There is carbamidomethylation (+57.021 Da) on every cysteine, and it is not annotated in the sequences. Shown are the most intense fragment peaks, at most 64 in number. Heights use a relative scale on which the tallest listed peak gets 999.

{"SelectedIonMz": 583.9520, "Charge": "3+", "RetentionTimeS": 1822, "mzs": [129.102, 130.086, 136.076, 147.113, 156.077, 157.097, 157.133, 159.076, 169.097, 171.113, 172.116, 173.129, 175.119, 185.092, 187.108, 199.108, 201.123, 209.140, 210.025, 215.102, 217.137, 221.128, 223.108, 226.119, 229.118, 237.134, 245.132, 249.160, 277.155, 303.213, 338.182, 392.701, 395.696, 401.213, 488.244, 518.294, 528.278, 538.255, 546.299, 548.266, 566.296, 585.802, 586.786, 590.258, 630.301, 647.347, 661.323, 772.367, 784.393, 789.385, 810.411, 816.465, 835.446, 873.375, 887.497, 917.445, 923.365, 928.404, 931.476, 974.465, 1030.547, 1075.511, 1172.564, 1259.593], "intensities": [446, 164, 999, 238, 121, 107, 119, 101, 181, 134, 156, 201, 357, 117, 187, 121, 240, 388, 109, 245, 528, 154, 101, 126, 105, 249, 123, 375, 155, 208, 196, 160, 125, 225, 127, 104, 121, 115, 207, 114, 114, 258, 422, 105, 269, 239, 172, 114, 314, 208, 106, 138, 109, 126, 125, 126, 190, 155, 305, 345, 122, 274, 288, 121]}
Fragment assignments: 147.113 is y1 +K | 303.213 is y2 +R | 546.299 is y4 +QD | 661.323 is y5 +D | 789.385 is y6 +Q | 917.445 is y7 +Q | 974.465 is y8 +G | 1075.511 is y9 +T | 538.255 is y9 2+ | 1172.564 is y10 +P | 586.786 is y10 2+ | 1259.593 is y11 +S | 630.301 is y11 2+ | 215.102 is b2 +VD | 129.102 is y1-H2O | 130.086 is y1-NH3 | 401.213 is y3-NH3 | 187.108 is a2 | 136.076 is imm Y
Peptide: VDLYSPTGQQDQDRK (firm, 99%)
Formula: C73H116N22O28
Mass error: +0.7 ppm
Share of listed intensity explained: 40%
Protein: Uncharacterized protein (JEQ12_019975, A0A6P3TAY9)
Protein's organism: Ovis aries
Neutral mass: 1748.834 Da

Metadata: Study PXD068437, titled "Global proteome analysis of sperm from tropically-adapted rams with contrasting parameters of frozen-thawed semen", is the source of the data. The sample under study is from Ovis aries. Label-free shotgun proteomics of sperm from tropically adapted hair rams classified as high or low semen freezability based on the loss of post-thaw motility. Each ram contributed two pooled sperm samples, from odd- and even-numbered collection days, each run in technical duplicate. The aim was to find proteins linked to sperm cryotolerance. Washed sperm lysed in urea buffer, acetone-precipitated, reduced with DTT, alkylated with iodoacetamide, trypsin digested, C18 desalted; nano-UHPLC C18 with 170 min gradient, Q Exactive Plus, positive-mode DDA top-20 HCD, technical duplicates. Sample conditions: strain: hair sheep. Digested with trypsin. Mass spectrometer: Q Exactive Plus.